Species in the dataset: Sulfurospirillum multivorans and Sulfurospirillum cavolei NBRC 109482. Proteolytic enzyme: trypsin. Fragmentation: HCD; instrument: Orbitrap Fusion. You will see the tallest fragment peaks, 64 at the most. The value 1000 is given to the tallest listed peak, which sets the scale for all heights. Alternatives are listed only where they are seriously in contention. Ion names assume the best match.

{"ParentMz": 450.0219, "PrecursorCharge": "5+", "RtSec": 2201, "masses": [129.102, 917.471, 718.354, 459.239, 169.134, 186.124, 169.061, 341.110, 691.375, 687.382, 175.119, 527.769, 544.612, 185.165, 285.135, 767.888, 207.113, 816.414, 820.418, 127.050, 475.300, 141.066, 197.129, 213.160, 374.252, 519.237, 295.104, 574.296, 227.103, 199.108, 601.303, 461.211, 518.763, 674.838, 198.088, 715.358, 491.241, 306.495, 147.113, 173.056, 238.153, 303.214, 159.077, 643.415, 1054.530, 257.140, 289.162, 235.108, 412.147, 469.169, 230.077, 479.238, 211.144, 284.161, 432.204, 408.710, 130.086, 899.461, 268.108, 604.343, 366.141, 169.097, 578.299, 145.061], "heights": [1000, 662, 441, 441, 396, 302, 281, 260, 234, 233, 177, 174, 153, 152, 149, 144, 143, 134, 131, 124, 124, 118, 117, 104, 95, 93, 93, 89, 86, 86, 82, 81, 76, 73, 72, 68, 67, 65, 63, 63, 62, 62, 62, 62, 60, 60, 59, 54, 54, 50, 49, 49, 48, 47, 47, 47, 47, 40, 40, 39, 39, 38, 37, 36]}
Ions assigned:
- 175.119: y(1)
- 303.214: y(2)
- 374.252: y(3)
- 475.300: y(4)
- 238.153: y(4)++
- 604.343: y(5)
- 691.375: y(6)
- 820.418: y(7)
- 917.471: y(8)
- 459.239: y(8)++
- 306.495: y(8)+++
- 1054.530: y(9)
- 527.769: y(9)++
- 601.303: y(10)++
- 674.838: y(11)++
- 718.354: y(12)++
- 479.238: y(12)+++
- 767.888: y(13)++
- 816.414: y(14)++
- 544.612: y(14)+++
- 899.461: y(8)-H2O
- 518.763: y(9)-H2O++
- 169.061: b(2)-H2O
- 341.110: b(4)-H2O
- 412.147: b(5)-H2O
- 469.169: b(6)-H2O
- 159.077: a(2)
- 145.061: internal GD-CO
- 169.134: internal PV-CO
- 173.056: internal GD
- 186.124: internal GK
- 197.129: internal PV
- 199.108: internal PE-CO
- 207.113: internal SF-CO
- 227.103: internal PE
- 230.077: internal GGD
- 235.108: internal SF
- 257.140: internal FH-CO
- 284.161: internal PVS
- 285.135: internal FH
- 432.204: internal FFH
- 519.237: internal SFFH
- 578.299: internal PVSFF
- 715.358: internal PVSFFH
Plausible peptides:
1. EGGDAGKPVSFFHPESETAKR | very strong, 99%
Elemental formula: C98H148N28O33
Calculated monoisotopic mass: 2245.0764 Da
Error: -1.4 ppm
Protein match: Iron-sulfur cluster carrier protein (SMUL_2402, A0AA86AQ77)
Neutral mass: 2245.073 Da